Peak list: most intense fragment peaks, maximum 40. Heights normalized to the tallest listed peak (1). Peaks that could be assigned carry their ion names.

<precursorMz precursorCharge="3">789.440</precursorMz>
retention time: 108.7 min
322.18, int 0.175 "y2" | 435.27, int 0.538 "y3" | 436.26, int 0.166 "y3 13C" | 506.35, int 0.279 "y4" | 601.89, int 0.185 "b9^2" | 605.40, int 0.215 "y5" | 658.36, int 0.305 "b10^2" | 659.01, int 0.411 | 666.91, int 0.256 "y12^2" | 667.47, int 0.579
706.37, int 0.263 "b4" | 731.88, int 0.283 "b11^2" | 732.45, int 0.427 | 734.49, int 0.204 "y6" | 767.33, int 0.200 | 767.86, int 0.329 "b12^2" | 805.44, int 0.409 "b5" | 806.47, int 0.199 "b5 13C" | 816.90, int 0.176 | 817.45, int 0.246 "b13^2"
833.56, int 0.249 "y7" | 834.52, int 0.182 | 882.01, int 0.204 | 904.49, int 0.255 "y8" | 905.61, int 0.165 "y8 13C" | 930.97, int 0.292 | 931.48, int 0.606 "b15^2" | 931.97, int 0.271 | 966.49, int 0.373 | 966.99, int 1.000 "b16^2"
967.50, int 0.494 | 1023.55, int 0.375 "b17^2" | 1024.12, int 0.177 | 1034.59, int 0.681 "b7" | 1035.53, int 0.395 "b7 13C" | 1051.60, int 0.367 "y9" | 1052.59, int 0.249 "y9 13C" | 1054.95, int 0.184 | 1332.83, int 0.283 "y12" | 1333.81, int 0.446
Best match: [+304.2071]-NETGVTQPALFAVEVALFR - near certain
Mods: a TMTpro tag on the N-terminus; Explained intensity: 66%; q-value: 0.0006; Residues whose order the peaks leave open: N1-G4, T6-Q7, P8-A9, F18-R19

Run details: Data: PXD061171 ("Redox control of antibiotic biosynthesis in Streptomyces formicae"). The sample comes from Streptomyces formicae. The sample: material: whole-cell biomass; medium: SFM agar; time: 5 days growth. Protease: trypsin. Peptides were fragmented with CID and the spectra were recorded on Orbitrap Eclipse. Expect fragment mass errors of up to 0.5 m/z.